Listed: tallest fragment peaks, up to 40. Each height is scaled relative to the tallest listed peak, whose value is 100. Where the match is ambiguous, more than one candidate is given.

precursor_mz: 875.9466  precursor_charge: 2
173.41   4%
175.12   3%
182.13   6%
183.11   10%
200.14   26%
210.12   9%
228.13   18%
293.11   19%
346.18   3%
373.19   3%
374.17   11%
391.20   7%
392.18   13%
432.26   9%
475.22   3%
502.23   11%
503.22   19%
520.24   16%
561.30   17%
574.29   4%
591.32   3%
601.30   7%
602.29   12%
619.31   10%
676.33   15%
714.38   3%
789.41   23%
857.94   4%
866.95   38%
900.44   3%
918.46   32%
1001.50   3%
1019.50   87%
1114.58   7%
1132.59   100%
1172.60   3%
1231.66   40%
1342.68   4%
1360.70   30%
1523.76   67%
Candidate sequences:
  QVYEVLTELDQ[Deamidated]GSLR (near certain)
Chemical formula: C76H123N19O28
Calculated mass: 1749.8785 Da
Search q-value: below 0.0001
From protein: 2,3,4,5-tetrahydropyridine-2,6-dicarboxylate N-succinyltransferase (dapD, A0A0D8FWR3)
Order not fixed by the main ion series: Q1-V2, G12-L14
Peak labels:
* 175.12 = y1
* 200.14 = a2
* 210.12 = b2-H2O
* 228.13 = b2
* 293.11 = int(YE)
* 373.19 = b3-H2O
* 374.17 = b3-NH3
* 391.20 = b3
* 392.18 = int(VYE)
* 432.26 = y4
* 502.23 = b4-H2O
* 503.22 = b4-NH3
* 520.24 = b4
* 561.30 = y5
* 591.32 = a5
* 601.30 = b5-H2O
* 602.29 = b5-NH3
* 619.31 = b5
* 676.33 = y6
* 714.38 = b6-H2O
* 789.41 = y7
* 866.95 = precursor-H2O^2
* 900.44 = y8-H2O
* 918.46 = y8
* 1001.50 = y9-H2O
* 1019.50 = y9
* 1114.58 = y10-H2O
* 1132.59 = y10
* 1172.60 = b10-H2O
* 1231.66 = y11
* 1342.68 = y12-H2O
* 1360.70 = y12
* 1523.76 = y13

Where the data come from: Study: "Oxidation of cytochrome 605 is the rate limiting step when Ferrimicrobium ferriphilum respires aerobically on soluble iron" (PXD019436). The sample derives from Ferrimicrobium acidiphilum DSM 19497. The sample: strain: DSM 19497; material: cells. Proteins were cut into peptides with trypsin. Fragmentation: HCD; instrument: Orbitrap Fusion.